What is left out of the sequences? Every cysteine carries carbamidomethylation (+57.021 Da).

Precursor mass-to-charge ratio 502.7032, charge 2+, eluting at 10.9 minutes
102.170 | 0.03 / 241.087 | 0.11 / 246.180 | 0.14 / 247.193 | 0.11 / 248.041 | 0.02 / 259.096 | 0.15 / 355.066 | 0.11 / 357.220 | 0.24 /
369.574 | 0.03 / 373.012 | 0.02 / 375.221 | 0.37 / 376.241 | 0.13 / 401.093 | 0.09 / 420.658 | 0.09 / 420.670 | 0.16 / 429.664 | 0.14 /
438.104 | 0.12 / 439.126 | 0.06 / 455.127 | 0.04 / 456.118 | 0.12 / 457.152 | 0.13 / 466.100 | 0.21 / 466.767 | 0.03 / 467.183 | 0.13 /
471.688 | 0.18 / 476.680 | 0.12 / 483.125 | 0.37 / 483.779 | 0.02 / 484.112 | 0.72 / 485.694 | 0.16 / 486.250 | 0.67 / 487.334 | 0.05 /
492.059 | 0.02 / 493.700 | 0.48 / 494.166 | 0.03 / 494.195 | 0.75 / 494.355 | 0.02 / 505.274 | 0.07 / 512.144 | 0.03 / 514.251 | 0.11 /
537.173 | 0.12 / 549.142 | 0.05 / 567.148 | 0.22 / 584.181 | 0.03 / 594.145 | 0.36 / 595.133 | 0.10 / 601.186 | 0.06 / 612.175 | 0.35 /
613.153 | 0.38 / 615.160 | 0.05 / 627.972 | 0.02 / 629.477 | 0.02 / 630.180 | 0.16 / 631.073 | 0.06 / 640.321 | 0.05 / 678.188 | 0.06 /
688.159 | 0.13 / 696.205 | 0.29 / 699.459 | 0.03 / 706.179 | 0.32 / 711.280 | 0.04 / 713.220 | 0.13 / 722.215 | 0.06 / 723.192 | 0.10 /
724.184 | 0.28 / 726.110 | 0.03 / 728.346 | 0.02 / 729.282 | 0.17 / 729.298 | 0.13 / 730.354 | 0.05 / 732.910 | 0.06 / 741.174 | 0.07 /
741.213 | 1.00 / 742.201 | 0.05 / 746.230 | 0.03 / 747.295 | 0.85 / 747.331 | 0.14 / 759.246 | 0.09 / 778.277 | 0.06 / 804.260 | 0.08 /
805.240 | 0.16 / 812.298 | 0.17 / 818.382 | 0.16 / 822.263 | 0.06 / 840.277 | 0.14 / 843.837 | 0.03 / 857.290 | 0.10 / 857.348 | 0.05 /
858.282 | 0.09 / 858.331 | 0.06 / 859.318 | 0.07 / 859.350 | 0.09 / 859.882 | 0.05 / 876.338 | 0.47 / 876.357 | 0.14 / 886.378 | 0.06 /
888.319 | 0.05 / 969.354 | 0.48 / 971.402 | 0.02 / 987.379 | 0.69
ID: QEY(+79.97)EEVK - 0.98
Precursor mass error: +1.9 ppm
Matched intensity: 42%
Bonds covered: 5 of 6
Protein match: Structural maintenance of chromosomes protein 5 (SMC5, Q8IY18)
Neutral mass: 1003.392 Da
Order taken from the database: Y3-E4
Peak annotations: 246.18 [y2], 375.22 [y3], 747.30 [y5], 876.34 [y6], 630.18 [b4], 858.28 [b6], 486.25 [y4-H2O], 729.28 [y5-H2O], 858.33 [y6-H2O], 859.32 [y6-NH3], 429.66 [y6-H2O++], 483.13 [b3-H2O], 484.11 [b3-NH3], 612.18 [b4-H2O], 613.15 [b4-NH3], 741.21 [b5-H2O], 742.20 [b5-NH3], 840.28 [b6-H2O], 493.70 [p-H2O++], 601.19 [Y(+79.97)EEV internal]

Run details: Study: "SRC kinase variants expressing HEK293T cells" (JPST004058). The biological source of the sample is Homo sapiens. Experimental condition: strain: HEK293T; material: cell lysate; extract: TiO2 phosphopeptide enrichment. The digest was prepared with trypsin.